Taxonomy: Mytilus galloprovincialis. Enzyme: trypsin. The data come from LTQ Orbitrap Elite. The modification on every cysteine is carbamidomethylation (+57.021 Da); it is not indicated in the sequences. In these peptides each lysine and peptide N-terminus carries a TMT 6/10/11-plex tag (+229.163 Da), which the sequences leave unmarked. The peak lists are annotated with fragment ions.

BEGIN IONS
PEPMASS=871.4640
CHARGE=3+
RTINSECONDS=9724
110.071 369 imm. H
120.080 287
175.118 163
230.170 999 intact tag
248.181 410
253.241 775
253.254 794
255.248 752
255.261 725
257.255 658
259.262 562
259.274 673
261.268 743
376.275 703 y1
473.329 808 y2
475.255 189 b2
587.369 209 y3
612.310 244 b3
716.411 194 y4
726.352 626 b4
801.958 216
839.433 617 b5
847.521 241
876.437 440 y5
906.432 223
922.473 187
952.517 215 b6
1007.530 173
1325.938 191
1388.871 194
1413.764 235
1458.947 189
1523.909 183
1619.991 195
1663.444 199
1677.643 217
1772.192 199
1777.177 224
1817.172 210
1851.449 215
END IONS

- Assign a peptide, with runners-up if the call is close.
  NMHNIILGCLLDLCENPK
Confidence in the match: 99%